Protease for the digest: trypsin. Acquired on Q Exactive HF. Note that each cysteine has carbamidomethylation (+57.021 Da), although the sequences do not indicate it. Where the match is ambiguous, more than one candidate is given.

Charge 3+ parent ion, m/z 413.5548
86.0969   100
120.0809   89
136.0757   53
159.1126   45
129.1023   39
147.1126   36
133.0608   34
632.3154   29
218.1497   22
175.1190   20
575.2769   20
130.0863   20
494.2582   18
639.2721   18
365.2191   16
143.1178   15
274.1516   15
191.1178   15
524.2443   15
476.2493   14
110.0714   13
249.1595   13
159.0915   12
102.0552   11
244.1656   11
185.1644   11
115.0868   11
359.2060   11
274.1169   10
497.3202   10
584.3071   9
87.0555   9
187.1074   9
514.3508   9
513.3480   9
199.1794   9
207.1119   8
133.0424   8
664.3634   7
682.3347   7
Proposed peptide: AFREAGLEFAK
Probability correct: 0.99
Formula: C57H87N15O16; Bonds covered: 7 of 10; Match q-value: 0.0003; Precursor neutral mass: 1237.643 Da; Residues whose order the peaks leave open: F2-A5
Fragment ions: 86.0969 -> Imm-L/I, 102.0552 -> Imm-E, 120.0809 -> Imm-F, 129.1023 -> y1-H2O, 130.0863 -> y1-NH3, 147.1126 -> y1, 191.1178 -> a2, 218.1497 -> y2, 359.2060 -> y7-H2O++, 365.2191 -> y3, 476.2493 -> y4-H2O, 494.2582 -> y4, 584.3071 -> y10++, 632.3154 -> b6, 664.3634 -> y6